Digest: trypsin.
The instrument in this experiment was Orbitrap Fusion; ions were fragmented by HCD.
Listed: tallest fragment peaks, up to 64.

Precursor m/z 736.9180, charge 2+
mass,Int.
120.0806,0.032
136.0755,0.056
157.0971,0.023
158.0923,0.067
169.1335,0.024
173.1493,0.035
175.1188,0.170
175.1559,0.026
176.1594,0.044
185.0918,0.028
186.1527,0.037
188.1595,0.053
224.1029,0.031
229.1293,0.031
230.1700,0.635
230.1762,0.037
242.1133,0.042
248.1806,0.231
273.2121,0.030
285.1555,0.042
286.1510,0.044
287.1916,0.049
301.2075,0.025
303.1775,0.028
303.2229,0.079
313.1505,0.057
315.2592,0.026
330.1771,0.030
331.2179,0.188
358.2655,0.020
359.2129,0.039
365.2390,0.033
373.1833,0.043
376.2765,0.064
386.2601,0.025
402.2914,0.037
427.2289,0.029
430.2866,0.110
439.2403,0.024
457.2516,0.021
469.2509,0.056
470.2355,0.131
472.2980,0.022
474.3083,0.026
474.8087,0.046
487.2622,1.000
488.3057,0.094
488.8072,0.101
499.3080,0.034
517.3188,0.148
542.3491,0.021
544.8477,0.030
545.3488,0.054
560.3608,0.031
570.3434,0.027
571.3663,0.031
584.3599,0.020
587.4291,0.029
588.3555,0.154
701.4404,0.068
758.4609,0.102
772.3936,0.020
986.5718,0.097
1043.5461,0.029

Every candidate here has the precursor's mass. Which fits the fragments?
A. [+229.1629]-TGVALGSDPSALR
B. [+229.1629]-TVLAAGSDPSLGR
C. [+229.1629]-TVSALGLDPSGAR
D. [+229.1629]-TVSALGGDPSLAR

Option C: [+229.1629]-TVSALGLDPSGAR. b and y ions that find a matching peak: 2 for A, 4 for B, 12 for C and 9 for D.

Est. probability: 99%
Annotation: y1 = 175.1188, y3 = 303.1775, y5 = 487.2622, y8 = 772.3936, y11 = 1043.5461, b1 = 331.2179, b2 = 430.2866, b3 = 517.3188, b4 = 588.3555, b5 = 701.4404, b6 = 758.4609, b8 = 986.5718, y1-NH3 = 158.0923, y2-NH3 = 229.1293, y3-NH3 = 286.1510, y4-NH3 = 373.1833, y5-H2O = 469.2509, y5-NH3 = 470.2355, b3-H2O = 499.3080, b4-H2O = 570.3434, a1 = 303.2229, a2 = 402.2914, a4 = 560.3608, internal PS-CO = 157.0971, internal PS = 185.0918, internal PSG-H2O = 224.1029, internal PSG = 242.1133, internal PSGA = 313.1505, intact tag = 230.1700